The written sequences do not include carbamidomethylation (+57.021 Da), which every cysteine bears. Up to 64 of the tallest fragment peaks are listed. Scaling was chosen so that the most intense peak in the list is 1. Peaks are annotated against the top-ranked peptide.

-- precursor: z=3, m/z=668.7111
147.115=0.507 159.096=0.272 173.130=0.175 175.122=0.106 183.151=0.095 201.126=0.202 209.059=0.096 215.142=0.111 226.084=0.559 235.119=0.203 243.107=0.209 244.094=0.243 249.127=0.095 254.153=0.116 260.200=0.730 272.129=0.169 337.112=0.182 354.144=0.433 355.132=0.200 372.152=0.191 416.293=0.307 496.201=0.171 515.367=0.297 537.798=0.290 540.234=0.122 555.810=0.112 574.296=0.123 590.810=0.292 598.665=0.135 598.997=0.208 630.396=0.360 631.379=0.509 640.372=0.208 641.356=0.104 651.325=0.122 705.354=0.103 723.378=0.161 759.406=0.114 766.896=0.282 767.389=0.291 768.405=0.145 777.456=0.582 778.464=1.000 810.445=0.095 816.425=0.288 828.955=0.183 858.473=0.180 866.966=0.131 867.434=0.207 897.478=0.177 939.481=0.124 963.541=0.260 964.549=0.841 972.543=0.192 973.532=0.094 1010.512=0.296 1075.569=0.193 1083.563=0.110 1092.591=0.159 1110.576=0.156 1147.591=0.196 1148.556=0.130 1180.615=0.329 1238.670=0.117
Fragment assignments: 147.12 (y1), 183.15 (a2), 260.20 (y2), 598.67 (y15³⁺), 599.00 (y15³⁺ isotope), 828.96 (y14²⁺), 897.48 (y15²⁺), 972.54 (y8), 1092.59 (y9-NH3)
Proposed peptide: IPHSIFSLHNLQEIDLK
Conf.: 90%
PTMs: none
Formula: C92H146N24O26
Calculated mass: 2003.0840 Da
Explained intensity: 15%
Backbone bonds with an ion: 5 of 16
Source protein: Volume-regulated anion channel subunit LRRC8A (LRRC8A, Q8IWT6)
Position in protein: 606-622
Taxon: Homo sapiens
Order not shown by the fragments: I1-P2, S4-H9, N10-D15

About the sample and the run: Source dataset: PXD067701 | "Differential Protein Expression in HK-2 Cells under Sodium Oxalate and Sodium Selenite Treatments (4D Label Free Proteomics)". Species: Homo sapiens. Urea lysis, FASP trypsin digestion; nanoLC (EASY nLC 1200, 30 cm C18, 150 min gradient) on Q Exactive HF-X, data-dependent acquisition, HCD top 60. Sample conditions: strain: HK-2; material: cells; treatment: sodium oxalate. The enzyme used for digestion was trypsin. Fragmentation was done with HCD.